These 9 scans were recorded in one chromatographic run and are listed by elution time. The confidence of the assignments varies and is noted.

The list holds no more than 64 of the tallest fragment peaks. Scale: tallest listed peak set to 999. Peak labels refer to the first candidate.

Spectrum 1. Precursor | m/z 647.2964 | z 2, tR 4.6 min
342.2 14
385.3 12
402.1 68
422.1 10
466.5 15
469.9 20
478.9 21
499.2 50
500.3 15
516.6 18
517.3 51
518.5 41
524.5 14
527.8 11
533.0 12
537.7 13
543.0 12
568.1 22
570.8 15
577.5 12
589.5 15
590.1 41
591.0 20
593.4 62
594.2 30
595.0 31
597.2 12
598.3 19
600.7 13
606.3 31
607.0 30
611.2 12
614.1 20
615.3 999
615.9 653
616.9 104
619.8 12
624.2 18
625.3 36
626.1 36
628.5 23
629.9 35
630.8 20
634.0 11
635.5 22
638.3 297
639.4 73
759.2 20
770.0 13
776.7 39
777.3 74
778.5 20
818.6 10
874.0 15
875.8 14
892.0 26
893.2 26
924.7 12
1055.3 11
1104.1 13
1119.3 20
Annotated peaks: 402.1: y(3) +ARR, 517.3: y(4) +D, 568.1: y(10)++, 777.3: b(8), 1119.3: b(11) +DAR, 499.2: y(4)-H2O, 615.3: y(5)-NH3, 638.3: p-H2O++, 778.5: b(8) isotope
Potential peptides: {"TGPTM(ox)SADDARR": "70%"}

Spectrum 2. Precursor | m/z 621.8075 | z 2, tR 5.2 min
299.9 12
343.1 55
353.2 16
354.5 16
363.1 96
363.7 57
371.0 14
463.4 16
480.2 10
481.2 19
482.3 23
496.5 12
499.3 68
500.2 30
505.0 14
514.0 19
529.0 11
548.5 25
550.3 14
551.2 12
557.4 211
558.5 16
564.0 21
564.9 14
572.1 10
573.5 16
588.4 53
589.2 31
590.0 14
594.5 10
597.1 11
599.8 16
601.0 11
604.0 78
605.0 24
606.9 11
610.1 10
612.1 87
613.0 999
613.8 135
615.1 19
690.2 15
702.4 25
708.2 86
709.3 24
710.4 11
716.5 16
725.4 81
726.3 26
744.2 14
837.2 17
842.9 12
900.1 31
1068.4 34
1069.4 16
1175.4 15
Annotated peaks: 343.1: y(3) +PAR, 499.3: y(4) +R, 725.4: y(6) +PE, 363.1: y(6)++, 557.4: y(10)++, 1068.4: b(10), 482.3: y(4)-NH3, 708.2: y(6)-NH3, 613.0: p-H2O++, 709.3: y(6)-NH3 isotope, 1069.4: b(10) isotope
Potential peptides: {"ESTAEPERPAR": "98%"}

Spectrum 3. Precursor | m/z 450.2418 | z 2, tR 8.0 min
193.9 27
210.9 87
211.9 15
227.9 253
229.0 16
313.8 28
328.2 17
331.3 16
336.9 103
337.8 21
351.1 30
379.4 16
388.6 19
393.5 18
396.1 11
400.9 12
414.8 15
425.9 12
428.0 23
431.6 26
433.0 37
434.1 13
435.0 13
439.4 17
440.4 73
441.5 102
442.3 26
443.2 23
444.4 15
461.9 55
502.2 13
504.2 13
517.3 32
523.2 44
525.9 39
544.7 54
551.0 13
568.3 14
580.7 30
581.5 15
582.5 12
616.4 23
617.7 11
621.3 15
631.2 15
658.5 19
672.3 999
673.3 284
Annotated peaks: nothing assigned
Potential peptides: unknown

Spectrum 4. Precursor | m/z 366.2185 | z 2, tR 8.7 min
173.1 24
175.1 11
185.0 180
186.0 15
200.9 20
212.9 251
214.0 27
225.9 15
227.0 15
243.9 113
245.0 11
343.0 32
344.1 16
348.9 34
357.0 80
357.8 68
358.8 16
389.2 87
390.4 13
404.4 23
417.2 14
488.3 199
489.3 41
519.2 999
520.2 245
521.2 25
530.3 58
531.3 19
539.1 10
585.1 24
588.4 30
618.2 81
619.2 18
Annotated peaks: 519.2: y(5), 618.2: y(6) +V, 212.9: b(2) +LV, 585.1: b(6), 185.0: a(2), 357.0: p-H2O++, 520.2: y(5) isotope, 619.2: y(6) isotope
Potential peptides: {"LVDSGIK": "60%"}

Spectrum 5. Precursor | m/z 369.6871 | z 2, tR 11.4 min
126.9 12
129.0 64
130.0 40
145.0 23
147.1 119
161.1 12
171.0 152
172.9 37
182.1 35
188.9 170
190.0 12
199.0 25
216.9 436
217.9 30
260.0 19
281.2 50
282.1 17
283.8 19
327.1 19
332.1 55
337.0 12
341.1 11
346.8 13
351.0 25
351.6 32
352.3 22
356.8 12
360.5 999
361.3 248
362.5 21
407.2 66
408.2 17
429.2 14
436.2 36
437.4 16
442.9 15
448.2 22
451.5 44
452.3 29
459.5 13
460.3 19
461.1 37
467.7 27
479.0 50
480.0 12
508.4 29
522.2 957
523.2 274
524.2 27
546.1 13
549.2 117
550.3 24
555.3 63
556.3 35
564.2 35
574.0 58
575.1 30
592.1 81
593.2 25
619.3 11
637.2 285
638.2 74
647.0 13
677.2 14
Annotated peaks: 147.1: y(1) +K, 637.2: y(7), 172.9: b(2) +TA, 448.2: b(5) +SST, 592.1: b(7) +GS, 129.0: y(1)-H2O, 461.1: y(5)-H2O, 549.2: y(6)-NH3, 145.0: a(2), 564.2: a(7), 360.5: p-H2O++, 550.3: y(6)-NH3 isotope, 593.2: b(7) isotope, 638.2: y(7) isotope
Potential peptides: {"TASSTGSK": "40%"}

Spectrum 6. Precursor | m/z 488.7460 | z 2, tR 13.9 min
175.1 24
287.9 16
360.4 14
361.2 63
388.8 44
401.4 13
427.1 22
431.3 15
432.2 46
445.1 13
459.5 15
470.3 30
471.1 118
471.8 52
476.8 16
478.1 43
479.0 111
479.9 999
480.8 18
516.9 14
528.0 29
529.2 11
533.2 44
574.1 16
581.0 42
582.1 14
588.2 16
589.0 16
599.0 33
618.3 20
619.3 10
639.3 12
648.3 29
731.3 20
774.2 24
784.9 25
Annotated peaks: 175.1: y(1) +R, 361.2: y(2) +W, 432.2: y(3) +A, 533.2: y(4) +T, 648.3: y(5) +D, 427.1: b(4)-NH3, 479.9: p-H2O++
Potential peptides: {"QSLDTAWR": "90%"}

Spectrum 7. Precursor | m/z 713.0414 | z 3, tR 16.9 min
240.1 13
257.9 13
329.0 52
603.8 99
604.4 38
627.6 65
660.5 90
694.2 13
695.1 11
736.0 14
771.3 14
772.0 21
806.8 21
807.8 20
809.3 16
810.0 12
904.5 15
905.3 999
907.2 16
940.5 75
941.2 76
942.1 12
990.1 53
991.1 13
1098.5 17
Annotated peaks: nothing assigned
Potential peptides: unknown

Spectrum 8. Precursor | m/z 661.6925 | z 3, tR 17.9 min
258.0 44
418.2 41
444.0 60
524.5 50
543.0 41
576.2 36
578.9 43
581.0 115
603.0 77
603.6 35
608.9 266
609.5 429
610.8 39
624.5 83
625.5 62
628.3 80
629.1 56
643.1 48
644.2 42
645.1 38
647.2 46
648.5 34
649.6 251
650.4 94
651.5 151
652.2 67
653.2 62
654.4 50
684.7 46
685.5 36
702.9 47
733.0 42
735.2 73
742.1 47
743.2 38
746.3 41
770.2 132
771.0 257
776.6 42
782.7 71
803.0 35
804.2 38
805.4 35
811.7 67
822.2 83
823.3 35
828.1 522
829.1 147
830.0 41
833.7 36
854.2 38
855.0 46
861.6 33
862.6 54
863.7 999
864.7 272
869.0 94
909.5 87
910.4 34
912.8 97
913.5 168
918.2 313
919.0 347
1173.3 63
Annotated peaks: 578.9: y(11)++, 628.3: y(12)++ +V, 742.1: y(14)++ +NL, 770.2: y(15)++ +G, 828.1: y(16)++ +D, 863.7: y(17)++ +A
Potential peptides: {"SAVADGNLVNIDAVGNAVKR": "98%"}

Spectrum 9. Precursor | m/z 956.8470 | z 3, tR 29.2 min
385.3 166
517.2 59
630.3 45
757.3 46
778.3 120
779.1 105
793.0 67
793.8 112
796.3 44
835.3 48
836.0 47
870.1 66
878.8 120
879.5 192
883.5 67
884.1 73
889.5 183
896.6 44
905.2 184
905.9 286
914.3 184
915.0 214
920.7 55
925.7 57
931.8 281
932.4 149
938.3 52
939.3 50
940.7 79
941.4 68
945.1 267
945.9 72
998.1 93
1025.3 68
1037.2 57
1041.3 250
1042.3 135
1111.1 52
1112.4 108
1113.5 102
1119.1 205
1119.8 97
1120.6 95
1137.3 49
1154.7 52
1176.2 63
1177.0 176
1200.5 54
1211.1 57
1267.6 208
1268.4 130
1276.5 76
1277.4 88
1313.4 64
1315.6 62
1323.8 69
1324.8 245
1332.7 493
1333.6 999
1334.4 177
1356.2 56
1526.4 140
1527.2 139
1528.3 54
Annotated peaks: 517.2: y(5), 630.3: y(6) +L, 1112.4: y(11), 1037.2: y(21)++, 1200.5: y(24)++ +QQA, 796.3: b(7), 878.8: b(17)++, 1177.0: b(23)++, 1333.6: b(26)++ +SLL, 870.1: b(17)-H2O++, 1111.1: b(22)-H2O++, 1211.1: b(24)-H2O++, 778.3: b(15)++ or b(7)-H2O, 914.3: b(18)++ or y(18)-NH3++, 1267.6: b(12)-H2O or b(25)-H2O++
Potential peptides: {"QNILQQAGTAM(ox)LAQANSAPNSILSLLKG": "90%"}

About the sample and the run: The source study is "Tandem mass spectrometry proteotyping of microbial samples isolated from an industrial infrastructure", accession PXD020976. Proteins were cut into peptides with trypsin. Instrument of acquisition: LTQ Orbitrap. Low-resolution MS/MS; allow 0.5 m/z on fragment masses.